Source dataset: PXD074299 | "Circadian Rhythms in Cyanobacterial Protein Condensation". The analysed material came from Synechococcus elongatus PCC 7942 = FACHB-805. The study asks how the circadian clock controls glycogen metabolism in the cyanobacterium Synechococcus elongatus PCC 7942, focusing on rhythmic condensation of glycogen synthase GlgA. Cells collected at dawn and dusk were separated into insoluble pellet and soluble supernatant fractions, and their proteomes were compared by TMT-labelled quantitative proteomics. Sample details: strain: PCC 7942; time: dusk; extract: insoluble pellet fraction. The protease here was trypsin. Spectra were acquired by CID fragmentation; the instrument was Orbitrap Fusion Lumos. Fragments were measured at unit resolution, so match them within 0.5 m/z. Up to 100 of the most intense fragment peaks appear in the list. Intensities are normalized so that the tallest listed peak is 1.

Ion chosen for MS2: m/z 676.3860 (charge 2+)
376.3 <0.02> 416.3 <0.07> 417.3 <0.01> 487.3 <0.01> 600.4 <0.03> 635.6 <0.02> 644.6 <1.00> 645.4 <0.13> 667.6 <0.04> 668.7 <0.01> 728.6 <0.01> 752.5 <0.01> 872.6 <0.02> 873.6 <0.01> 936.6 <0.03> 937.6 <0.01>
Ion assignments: 936.6 (y(6)+) | 416.3 (b(2)+ +(tmt)-AD) | 487.3 (b(3)+ +A) | 600.4 (b(4)+ +I) | 728.6 (b(5)+ +Q) | 667.6 (precursor-H2O++) | 417.3 (b(2)+ 13C) | 937.6 (y(6)+ 13C)
Possible sequences:
1. (tmt)-ADAIQTM(ox)K(tmt)	strong
Mods: a TMT 6/10/11-plex tag on the N-terminus, oxidation on M7 and a TMT 6/10/11-plex tag on K8
Formula: C52[13C]8H104N12[15N]2O18S
Theoretical neutral mass: 1350.7583 Da
Explained intensity: 15%
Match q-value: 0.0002
Order not fixed by the main ion series: A1-D2, T6-K8